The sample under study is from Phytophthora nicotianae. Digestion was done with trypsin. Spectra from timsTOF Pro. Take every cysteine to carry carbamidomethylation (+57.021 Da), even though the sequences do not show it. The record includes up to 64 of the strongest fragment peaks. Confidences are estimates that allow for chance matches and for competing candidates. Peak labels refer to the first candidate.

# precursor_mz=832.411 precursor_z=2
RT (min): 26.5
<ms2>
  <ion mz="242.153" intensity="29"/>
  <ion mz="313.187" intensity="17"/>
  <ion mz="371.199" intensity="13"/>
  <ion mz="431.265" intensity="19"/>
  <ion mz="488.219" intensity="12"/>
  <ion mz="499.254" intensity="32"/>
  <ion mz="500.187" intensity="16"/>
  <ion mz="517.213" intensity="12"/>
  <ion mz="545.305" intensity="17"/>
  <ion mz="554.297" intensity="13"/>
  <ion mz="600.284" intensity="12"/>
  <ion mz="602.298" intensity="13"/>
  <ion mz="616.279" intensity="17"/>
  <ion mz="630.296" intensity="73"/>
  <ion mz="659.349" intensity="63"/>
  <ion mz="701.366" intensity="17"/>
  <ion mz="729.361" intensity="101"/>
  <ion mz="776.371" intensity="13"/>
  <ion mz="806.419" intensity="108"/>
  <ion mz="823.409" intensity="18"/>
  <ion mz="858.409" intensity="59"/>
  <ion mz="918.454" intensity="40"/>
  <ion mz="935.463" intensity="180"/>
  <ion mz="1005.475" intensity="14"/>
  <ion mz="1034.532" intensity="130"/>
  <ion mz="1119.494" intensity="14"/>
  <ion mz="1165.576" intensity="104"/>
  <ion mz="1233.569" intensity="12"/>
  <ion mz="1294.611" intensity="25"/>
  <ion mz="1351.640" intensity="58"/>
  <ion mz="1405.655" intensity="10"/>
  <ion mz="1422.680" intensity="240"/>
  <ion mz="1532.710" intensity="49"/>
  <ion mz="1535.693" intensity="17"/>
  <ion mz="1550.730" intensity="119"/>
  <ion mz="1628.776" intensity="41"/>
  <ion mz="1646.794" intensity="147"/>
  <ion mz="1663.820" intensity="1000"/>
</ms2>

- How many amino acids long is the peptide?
  It contains 15 residues.

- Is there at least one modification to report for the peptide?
  No, none to report.

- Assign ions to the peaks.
  431.265	y4
545.305	y5
659.349	y6
806.419	y7
935.463	y8
1034.532	y9
1165.576	y10
1294.611	y11
1351.640	y12
1422.680	y13
1550.730	y14
242.153	b2
313.187	b3
499.254	b5
630.296	b6
729.361	b7
858.409	b8
1005.475	b9
1233.569	b11
1405.655	y13-NH3
1532.710	y14-H2O
602.298	a6
701.366	a7
823.409	prec-H2O 2+
1663.820	prec

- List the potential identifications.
  - IQAGEMVEFNNGNIK	99%

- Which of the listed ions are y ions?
  y4, y5, y6, y7, y8, y9, y10, y11, y12, y13 and y14.

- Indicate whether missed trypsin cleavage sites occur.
  No site was missed.

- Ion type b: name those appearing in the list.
  b2, b3, b5, b6, b7, b8, b9 and b11.